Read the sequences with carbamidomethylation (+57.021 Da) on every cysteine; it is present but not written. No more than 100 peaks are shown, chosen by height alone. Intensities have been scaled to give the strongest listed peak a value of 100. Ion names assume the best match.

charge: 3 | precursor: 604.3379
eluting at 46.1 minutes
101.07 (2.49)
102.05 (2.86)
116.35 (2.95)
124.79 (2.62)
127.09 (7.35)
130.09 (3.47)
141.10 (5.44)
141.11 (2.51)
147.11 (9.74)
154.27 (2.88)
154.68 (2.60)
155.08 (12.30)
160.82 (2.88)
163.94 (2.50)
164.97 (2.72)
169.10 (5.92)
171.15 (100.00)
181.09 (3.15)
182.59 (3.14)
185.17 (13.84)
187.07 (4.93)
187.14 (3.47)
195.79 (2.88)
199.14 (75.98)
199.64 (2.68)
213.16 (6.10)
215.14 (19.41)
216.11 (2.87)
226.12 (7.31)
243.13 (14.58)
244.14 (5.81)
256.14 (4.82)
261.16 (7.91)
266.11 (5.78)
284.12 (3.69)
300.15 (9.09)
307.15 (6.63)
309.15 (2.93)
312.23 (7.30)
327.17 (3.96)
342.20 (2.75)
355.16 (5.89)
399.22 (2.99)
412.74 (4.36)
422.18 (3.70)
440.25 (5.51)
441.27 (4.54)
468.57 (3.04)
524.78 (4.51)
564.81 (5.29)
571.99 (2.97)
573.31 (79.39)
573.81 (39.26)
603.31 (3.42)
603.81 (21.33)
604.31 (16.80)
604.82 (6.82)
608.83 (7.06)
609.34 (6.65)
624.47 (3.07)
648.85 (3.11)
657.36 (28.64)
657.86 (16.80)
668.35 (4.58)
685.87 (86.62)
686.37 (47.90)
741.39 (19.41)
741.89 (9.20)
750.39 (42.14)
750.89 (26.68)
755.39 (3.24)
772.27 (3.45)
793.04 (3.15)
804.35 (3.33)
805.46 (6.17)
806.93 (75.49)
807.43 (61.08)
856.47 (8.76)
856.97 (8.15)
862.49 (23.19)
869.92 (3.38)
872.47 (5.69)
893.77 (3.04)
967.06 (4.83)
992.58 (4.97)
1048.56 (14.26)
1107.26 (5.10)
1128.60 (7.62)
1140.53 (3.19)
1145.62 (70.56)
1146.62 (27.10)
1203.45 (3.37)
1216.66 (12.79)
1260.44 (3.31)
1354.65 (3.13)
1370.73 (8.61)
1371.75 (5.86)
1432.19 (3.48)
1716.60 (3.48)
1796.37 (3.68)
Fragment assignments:
147.11: y1 +K
261.16: y3 +GG
805.46: y7
862.49: y8 +G
1048.56: y9 +W
524.78: y9^2+
1145.62: y10 +P
573.31: y10^2+
1216.66: y11 +A
608.83: y11^2+
657.36: y12^2+ +P
1370.73: y13 +G
685.87: y13^2+
750.39: y14^2+ +E
806.93: y15^2+ +L
856.47: y16^2+ +V
199.14: b2 +VV
312.23: b3 +L
441.27: b4 +E
130.09: y1-17
1128.60: y10-17
648.85: y12-17^2+
741.39: y14-18^2+
171.15: a2
127.09: int GP-28
141.10: int PA-28
155.08: int GP
169.10: int PA
185.17: int VL-28
187.07: int EG
213.16: int VL
215.14: int LE-28
226.12: int GPA
243.13: int LE
266.11: int EGP-18
284.12: int EGP
300.15: int LEG
342.20: int VLE
355.16: int EGPA
399.22: int VLEG
102.05: E immonium
244.14: int LE isotope
573.81: y10^2+ isotope
609.34: y11^2+ isotope
657.86: y12^2+ isotope
686.37: y13^2+ isotope
741.89: y14-18^2+ isotope
750.89: y14^2+ isotope
807.43: y15^2+ isotope
856.97: y16^2+ isotope
1146.62: y10 isotope
Best hit: VVLEGPAPWGFRLQGGK - high, 99%
Modifications: none
Calculated monoisotopic mass: 1809.9890 Da
Mass error: +1.6 ppm

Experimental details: The sample was obtained from Homo sapiens. Proteolytic enzyme: trypsin. Frag. method: HCD.